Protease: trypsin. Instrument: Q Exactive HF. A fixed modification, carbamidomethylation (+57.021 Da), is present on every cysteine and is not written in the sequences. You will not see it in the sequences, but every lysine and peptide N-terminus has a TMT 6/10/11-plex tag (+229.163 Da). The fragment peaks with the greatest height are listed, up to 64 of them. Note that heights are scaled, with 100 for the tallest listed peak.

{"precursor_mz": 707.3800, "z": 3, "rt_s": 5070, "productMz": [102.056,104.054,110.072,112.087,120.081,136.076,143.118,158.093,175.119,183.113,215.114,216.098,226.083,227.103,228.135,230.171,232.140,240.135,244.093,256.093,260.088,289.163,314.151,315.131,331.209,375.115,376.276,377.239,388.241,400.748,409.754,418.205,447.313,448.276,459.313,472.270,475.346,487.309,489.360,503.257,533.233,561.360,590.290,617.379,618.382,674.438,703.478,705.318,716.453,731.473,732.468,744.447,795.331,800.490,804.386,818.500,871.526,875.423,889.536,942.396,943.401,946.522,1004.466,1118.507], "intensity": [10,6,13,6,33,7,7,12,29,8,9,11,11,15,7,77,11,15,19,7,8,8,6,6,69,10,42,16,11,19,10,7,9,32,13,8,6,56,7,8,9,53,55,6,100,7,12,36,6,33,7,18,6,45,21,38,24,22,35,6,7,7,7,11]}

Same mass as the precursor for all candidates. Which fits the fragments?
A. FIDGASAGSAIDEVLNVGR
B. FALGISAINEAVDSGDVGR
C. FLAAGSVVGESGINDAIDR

Answer: B
Count of matched b and y ions: 4 for A, 17 for B and 3 for C.

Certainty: 0.99
Fragment annotation: 102.056: imm. E, 112.087: imm. R-NH3, 120.081: imm. F, 158.093: y1-NH3, 175.119: y1, 215.114: y2-NH3, 216.098: NE-CO internal, 226.083: NE-H2O internal, 228.135: IN internal, 230.171: whole tag, 232.140: y2, 244.093: NE internal, 260.088: DSG internal, 315.131: NEA internal, 331.209: y3, 375.115: DSGD internal, 377.239: b1, 448.276: b2, 503.257: y5, 561.360: b3, 590.290: y6, 618.382: b4, 705.318: y7, 731.473: b5, 800.490: b6-H2O, 804.386: y8, 818.500: b6, 871.526: b7-H2O, 875.423: y9, 889.536: b7, 1004.466: y10, 1118.507: y11